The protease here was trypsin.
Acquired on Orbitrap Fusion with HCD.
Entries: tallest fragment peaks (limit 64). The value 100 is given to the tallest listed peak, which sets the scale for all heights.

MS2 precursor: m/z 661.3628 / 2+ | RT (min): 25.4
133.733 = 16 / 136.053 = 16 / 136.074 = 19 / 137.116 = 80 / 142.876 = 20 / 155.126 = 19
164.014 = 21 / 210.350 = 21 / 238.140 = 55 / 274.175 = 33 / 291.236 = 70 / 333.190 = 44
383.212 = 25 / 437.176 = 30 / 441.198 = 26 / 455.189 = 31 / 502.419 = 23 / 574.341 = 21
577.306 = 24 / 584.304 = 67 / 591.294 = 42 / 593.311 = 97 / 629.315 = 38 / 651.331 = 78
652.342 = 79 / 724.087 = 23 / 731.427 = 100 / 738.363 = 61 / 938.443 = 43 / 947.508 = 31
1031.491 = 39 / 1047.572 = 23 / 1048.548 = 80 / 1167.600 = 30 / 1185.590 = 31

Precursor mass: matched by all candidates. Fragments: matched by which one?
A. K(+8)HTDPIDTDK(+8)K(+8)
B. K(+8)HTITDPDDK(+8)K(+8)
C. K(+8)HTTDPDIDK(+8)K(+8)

C, i.e. K(+8)HTTDPDIDK(+8)K(+8). A count of matched b and y ions gives 10 for A, 10 for B and 12 for C.

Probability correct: 99%
Explained peaks: 137.116 -> y1-H2O, 155.126 -> y1, 274.175 -> b2, 291.236 -> y2, 441.198 -> DPDI internal, 455.189 -> HTTD internal, 577.306 -> PDIDK(+8) internal, 584.304 -> b10++, 591.294 -> b5, 593.311 -> y10++, 731.427 -> y6, 947.508 -> y8, 1031.491 -> b9, 1048.548 -> y9, 1167.600 -> b10, 1185.590 -> y10